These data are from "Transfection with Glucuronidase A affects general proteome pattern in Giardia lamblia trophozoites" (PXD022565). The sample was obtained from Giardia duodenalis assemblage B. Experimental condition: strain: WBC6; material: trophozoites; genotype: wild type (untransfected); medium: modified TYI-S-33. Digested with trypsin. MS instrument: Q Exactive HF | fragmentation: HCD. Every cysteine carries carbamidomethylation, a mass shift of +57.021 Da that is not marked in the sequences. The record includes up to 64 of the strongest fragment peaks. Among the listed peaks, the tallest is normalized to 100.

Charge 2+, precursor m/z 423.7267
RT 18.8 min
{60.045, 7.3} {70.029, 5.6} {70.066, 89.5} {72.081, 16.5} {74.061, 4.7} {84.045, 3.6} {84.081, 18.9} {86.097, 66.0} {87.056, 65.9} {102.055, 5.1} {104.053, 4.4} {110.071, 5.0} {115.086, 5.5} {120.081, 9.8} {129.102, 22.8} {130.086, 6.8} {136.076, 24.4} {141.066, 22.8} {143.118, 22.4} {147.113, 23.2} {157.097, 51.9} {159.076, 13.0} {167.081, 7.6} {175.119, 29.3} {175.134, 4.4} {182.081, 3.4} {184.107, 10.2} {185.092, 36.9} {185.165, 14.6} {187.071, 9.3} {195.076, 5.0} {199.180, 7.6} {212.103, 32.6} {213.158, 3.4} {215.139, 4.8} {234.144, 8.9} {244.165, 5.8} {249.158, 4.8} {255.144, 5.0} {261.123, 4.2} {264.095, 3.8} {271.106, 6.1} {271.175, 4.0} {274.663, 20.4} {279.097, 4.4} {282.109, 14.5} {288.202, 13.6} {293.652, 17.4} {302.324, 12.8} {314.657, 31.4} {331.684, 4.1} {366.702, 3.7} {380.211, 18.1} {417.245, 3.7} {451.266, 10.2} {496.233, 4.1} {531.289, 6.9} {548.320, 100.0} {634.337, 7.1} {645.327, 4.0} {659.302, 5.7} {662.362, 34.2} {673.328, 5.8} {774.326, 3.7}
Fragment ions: 548.320 -> y(4), 70.066 -> Imm-P, 86.097 -> Imm-L/I, 87.056 -> Imm-N, 157.097 -> a(2), 185.092 -> b(2), 662.362 -> y(5), 212.103 -> internal PN, 175.119 -> y(1), 136.076 -> Imm-Y, 274.663 -> y(4)++, 380.211 -> y(6)++, 282.109 -> b(3)-NH3, 288.202 -> y(2), 184.107 -> internal PN-CO, 451.266 -> y(3), 167.081 -> b(2)-H2O, 60.045 -> a(1), 531.289 -> y(4)-NH3, 261.123 -> internal PY, 331.684 -> y(5)++, 271.175 -> y(2)-NH3
Proposed peptides:
1. SPNPYIR (99%)
Modifications: none
Chemical formula: C38H59N11O11
Monoisotopic mass: 845.4396 Da
Matched intensity: 63%
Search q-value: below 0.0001
Residues whose order the peaks leave open: none